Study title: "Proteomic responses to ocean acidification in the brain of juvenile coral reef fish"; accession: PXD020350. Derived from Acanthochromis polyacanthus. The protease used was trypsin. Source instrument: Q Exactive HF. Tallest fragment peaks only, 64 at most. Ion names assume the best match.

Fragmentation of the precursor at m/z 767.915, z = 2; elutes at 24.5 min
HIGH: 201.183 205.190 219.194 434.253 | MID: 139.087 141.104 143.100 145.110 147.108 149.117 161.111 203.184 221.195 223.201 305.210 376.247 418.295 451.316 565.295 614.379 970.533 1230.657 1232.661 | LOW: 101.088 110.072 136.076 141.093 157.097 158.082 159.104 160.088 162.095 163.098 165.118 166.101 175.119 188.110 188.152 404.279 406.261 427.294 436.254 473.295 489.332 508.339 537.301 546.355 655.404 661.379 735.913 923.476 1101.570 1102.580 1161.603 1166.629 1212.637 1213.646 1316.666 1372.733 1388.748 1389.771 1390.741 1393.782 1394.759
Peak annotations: 451.316 -> y1; 508.339 -> y2; 655.404 -> y3; 970.533 -> y6; 1101.570 -> y7; 434.253 -> b1; 565.295 -> b2; 406.261 -> a1; 537.301 -> a2; 305.210 -> tag ion; 1102.580 -> y7 13C
Best hit: (+304.21)-EMPSMFGK(+304.21)
Certainty: 99%
Theoretical neutral mass: 1533.8145 Da
Matched intensity: 19%
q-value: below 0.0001
Protein: EH domain-containing protein 1 (A0A3Q1GDH7)